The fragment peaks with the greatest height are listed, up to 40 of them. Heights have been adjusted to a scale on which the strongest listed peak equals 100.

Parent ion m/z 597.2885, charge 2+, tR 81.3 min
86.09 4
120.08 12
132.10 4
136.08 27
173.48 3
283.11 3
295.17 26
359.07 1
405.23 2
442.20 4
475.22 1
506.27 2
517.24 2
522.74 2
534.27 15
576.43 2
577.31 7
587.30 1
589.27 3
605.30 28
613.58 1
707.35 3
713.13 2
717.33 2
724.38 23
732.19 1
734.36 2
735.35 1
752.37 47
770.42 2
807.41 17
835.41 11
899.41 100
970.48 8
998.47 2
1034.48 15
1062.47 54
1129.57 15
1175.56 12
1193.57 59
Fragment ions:
y1 +L 132.10
y2 +Y 295.17
y3 +M[+15.9949] 442.20
y4 +F 589.27
b3 +RTF 405.23
b4 +E 534.27
b5 +A 605.30
b6 +F 752.37
b7 +M[+15.9949] 899.41
b8 +Y 1062.47
b4-17 517.24
b5-18 587.30
b6-18 734.36
b6-17 735.35
b7-64 835.41
b8-64 998.47
b8-18^2 522.74
a4 506.27
a5 577.31
a6 724.38
a8 1034.48
p 1193.57
imm(L/I) 86.09
imm(F) 120.08
imm(Y) 136.08
Top candidate: RTFEAFM[+15.9949]YL [99%]
Modifications: oxidation on M7
Calculated monoisotopic mass: 1192.5587 Da
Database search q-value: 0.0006
Source protein: Ubiquitin carboxyl-terminal hydrolase 8 (USP8, P40818)
Position in protein: 944-952
Precursor neutral mass: 1192.562 Da

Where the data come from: The sample analysed here came from Homo sapiens. Conditions of this sample: run type: fraction series; strain: SK-N-MC expressing HLA-A*02:01; material: cells; health: Ewing sarcoma; treatment: untreated; extract: HLA class I peptides (bb7.2 immunoprecipitation); fraction: 10. Data were acquired on peptides that had not been treated with a protease. Instrument = Orbitrap Fusion.